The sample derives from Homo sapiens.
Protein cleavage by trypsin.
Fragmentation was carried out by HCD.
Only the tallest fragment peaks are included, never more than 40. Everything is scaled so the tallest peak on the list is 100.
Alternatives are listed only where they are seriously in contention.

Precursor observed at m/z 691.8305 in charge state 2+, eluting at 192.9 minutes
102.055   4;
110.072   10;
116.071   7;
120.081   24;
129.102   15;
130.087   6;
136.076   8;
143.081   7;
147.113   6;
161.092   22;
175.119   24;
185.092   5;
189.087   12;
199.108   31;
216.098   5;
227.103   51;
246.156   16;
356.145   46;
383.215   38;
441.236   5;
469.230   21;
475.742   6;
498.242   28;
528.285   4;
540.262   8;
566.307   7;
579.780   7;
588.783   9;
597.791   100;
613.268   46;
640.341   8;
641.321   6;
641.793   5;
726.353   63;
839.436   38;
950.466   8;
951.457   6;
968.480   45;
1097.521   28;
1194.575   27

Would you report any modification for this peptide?
Affirmative: deamidation on N8.

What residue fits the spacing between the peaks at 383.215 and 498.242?
The step is 115.027; aspartate (D) has residue mass 115.027 and matches it.

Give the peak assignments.
175.119 y1, 246.156 y2, 383.215 y3, 498.242 y4, 613.268 y5, 726.353 y6, 839.436 y7, 968.480 y8, 1097.521 y9, 1194.575 y10, 597.791 y10 2+, 189.087 b2, 950.466 y8-H2O, 951.457 y8-NH3, 475.742 y8-H2O 2+, 540.262 y9-H2O 2+, 588.783 y10-H2O 2+, 161.092 a2, 185.092 internal SP, 199.108 internal PE-CO, 227.103 internal PE, 356.145 internal PEE, 469.230 internal PEEL, 102.055 Imm-E, 110.072 Imm-H

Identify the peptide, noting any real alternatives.
- TSPEELLN[Deamidated]DHAR | 0.99

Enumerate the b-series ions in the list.
b2.

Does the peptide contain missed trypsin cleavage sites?
None were missed.